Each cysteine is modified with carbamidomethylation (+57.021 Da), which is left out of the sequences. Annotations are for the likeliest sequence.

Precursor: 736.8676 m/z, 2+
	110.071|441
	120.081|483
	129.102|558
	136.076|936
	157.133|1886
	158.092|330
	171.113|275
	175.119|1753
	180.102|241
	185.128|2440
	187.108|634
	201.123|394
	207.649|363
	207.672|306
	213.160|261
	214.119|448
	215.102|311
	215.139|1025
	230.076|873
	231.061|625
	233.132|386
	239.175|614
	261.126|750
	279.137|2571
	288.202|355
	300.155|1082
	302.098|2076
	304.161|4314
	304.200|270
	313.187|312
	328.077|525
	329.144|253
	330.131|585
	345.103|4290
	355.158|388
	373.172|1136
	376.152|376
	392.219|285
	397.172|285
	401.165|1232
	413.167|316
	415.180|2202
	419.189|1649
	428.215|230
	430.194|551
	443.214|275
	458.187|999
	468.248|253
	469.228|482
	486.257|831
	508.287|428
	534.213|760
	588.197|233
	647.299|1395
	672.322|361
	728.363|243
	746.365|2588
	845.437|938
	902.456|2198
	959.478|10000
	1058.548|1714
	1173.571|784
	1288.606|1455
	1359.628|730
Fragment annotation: y9 (959.478) | y2 (304.161) | y6 (746.365) | b2 (185.128) | b4 (415.180) | y8 (902.456) | internal ADD (302.098) | a2 (157.133) | y1 (175.119) | y10 (1058.548) | y3 (419.189) | y12 (1288.606) | y5 (647.299) | internal ADDV (401.165) | b3 (300.155) | y7 (845.437) | y11 (1173.571) | y4 (534.213) | y13 (1359.628) | internal DV-CO (187.108) | internal DD (231.061) | internal DDV (330.131) | internal VGG (214.119) | y1-NH3 (158.092) | internal VGGV (313.187) | internal DV (215.102) | b4-H2O (397.172) | y8-NH3^2 (443.214) | internal VL (213.160) | internal DVGG (329.144)
Assignment: IADDVGGVVLDDER
Confidence: 99%
Modified residues: none
Chemical formula: C61H101N17O25
Calculated monoisotopic mass: 1471.7155 Da
Backbone bonds with an ion: 13 of 13
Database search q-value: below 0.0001

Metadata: Digestion protease: trypsin. Note that the data were acquired on Q Exactive with HCD fragmentation.